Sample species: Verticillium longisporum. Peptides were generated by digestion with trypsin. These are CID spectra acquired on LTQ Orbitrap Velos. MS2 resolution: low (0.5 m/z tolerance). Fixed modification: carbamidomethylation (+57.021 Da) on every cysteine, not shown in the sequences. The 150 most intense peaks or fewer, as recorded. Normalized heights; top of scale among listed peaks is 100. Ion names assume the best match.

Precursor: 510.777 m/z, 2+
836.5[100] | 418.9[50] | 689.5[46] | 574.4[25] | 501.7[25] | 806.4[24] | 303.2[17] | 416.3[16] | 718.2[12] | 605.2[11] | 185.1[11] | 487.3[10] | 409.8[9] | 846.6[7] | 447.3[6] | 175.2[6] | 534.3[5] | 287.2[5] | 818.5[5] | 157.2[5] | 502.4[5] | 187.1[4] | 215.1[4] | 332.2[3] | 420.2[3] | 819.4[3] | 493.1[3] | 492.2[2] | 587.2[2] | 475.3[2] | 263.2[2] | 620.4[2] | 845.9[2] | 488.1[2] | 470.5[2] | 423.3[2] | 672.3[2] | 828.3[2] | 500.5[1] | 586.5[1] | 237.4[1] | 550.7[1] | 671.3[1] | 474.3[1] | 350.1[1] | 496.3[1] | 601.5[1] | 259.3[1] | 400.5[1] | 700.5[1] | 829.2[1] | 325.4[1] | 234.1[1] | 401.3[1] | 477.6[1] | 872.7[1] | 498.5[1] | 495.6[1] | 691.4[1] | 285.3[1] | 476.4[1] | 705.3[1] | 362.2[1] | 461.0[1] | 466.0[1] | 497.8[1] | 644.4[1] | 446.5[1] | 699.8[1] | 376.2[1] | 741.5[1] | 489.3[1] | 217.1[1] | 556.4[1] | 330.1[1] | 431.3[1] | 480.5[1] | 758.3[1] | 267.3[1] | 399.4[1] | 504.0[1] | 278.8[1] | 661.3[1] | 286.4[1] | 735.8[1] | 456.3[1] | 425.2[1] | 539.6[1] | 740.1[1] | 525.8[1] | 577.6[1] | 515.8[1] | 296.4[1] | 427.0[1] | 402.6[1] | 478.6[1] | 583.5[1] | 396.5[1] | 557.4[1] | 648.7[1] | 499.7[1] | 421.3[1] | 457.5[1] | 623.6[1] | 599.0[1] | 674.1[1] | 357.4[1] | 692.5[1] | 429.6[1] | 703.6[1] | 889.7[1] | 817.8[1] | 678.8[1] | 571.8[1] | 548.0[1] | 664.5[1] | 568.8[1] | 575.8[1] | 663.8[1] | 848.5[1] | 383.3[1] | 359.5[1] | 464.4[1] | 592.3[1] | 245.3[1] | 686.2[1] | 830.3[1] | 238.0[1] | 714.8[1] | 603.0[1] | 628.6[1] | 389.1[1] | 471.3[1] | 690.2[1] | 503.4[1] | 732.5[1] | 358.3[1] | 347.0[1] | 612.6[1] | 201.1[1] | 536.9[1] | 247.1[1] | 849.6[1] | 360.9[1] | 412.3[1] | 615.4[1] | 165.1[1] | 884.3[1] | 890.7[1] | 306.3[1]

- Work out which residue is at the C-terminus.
  Arginine (R).

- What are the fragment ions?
  175.2 is y1+, 303.2 is y2+, 416.3 is y3+, 487.3 is y4+, 574.4 is y5+, 689.5 is y6+, 836.5 is y7+, 418.9 is y7++, 475.3 is y8++, 185.1 is b2+, 332.2 is b3+, 447.3 is b4+, 534.3 is b5+, 846.6 is b8+, 409.8 is y7-H2O++, 587.2 is b6-H2O+, 501.7 is precursor-H2O++, 488.1 is y4+ M+1

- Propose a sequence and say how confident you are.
  ALFDSALQR
Confidence: 0.99
Other contenders: none in contention

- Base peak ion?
  m/z 836.5 is assigned as y7+, that is, the last 7 residues (FDSALQR), charge 1+.

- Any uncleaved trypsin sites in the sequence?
  None were missed.